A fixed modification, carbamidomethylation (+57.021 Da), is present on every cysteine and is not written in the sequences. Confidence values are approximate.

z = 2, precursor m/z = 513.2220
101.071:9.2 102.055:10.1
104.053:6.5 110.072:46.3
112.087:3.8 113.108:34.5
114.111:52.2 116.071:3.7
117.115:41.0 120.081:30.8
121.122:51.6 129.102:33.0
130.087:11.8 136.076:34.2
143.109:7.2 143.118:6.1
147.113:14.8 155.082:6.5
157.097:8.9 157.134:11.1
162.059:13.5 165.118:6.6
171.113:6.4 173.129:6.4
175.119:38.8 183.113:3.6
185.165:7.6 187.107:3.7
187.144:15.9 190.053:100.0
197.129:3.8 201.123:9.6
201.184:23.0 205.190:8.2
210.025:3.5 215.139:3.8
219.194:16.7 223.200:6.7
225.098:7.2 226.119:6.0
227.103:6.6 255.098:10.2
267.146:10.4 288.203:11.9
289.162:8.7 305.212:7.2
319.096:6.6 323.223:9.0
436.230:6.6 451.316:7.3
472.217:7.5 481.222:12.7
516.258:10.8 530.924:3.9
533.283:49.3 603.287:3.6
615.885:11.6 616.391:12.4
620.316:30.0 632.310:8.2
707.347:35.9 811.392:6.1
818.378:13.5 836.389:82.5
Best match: (ac)-M(ox)ESSPFNR
Conf.: confident, 99%
Other candidates: n/a
Modified residues: acetylation on the N-terminus and oxidation on M1 | Calculated monoisotopic mass: 1024.4284 Da | Error: +1.0 ppm | Bonds covered: 7 of 7 | Protein match: LIM domain and actin-binding protein 1 (LIMA1, Q9UHB6) | Protein positions: 1-8 | Measured neutral mass: 1024.429 Da
Explained peaks: 102.055 [immonium E], 104.053 [immonium M], 112.087 [immonium R-NH3], 120.081 [immonium F], 162.059 [a1], 175.119 [y1], 190.053 [b1], 255.098 [b2-CH4SO], 267.146 [y4 2+], 289.162 [y2], 319.096 [b2], 436.230 [y3], 481.222 [prec-CH4SO 2+], 516.258 [y4-NH3], 533.283 [y4], 603.287 [y5-NH3], 620.316 [y5], 707.347 [y6], 818.378 [y7-H2O], 836.389 [y7]

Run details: Sample: Homo sapiens. Sample details: material: kidney tissue; method: LC-MS/MS, Q Exactive HF. Digestion enzyme: trypsin. Peptide fragmentation: HCD.